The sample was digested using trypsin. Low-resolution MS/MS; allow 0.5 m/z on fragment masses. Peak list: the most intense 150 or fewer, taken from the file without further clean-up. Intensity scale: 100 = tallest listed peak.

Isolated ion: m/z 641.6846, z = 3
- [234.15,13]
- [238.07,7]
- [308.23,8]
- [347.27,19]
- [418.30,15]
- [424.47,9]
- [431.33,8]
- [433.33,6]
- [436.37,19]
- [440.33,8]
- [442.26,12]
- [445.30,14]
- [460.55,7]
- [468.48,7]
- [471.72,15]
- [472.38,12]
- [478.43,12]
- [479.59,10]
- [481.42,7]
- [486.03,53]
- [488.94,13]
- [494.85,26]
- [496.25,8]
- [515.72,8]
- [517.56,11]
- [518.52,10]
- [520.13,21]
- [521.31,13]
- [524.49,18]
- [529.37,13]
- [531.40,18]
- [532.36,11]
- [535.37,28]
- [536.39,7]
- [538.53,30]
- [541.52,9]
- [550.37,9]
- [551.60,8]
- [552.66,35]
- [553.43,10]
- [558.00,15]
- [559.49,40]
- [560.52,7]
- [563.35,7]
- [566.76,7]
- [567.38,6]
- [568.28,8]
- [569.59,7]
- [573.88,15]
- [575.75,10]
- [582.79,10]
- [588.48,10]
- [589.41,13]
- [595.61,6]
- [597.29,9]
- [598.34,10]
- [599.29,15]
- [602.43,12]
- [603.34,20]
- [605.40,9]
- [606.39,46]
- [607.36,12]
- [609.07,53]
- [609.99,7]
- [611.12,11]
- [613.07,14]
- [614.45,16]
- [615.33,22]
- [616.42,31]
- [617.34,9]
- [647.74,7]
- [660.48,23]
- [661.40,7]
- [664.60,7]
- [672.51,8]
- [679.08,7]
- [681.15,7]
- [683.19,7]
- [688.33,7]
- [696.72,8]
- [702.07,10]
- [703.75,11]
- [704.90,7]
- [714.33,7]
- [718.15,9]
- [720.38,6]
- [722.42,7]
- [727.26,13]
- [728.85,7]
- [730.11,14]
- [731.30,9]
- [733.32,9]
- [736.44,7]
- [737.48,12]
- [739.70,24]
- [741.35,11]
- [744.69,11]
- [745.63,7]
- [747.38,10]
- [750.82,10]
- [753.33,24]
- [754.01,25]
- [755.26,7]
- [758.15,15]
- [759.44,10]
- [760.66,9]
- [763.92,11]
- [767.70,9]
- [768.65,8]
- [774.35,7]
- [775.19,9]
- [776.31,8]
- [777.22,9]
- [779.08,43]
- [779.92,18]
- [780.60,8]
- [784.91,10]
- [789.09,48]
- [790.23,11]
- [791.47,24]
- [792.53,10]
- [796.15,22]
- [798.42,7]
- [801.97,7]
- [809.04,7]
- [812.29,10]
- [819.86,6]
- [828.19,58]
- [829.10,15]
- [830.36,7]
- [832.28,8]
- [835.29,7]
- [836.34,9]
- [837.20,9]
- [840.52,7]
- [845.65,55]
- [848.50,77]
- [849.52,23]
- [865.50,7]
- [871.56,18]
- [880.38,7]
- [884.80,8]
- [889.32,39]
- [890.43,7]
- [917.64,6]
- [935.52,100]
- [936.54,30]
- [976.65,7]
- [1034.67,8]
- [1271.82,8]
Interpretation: GHLAVGVPGTVSGMELALSK, near certain
Formula: C84H143N23O26S
Calculated mass: 1922.0295 Da
Error: +1.3 ppm
Matched intensity: 37%
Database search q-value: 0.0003
Neutral mass: 1922.032 Da
Annotated peaks: 234.15 = y2 | 308.23 = b3 | 347.27 = y3 | 418.30 = y4 | 445.30 = b10++ | 486.03 = b11-H2O++ | 494.85 = b11++ | 531.40 = y5 | 535.37 = b6 | 536.39 = b6 iso1 | 538.53 = b12++ | 559.49 = y11-H2O++ | 568.28 = y11++ | 606.39 = a7 | 616.42 = b7-H2O | 617.34 = b7-H2O iso1 | 660.48 = y6 | 661.40 = y6 iso1 | 789.09 = b17++ | 791.47 = y7 | 792.53 = y7 iso1 | 845.65 = b18++ | 848.50 = y8 | 849.52 = y8 iso1 | 871.56 = b10-H2O | 889.32 = b19++ | 935.52 = y9 | 936.54 = y9 iso1 | 1034.67 = y10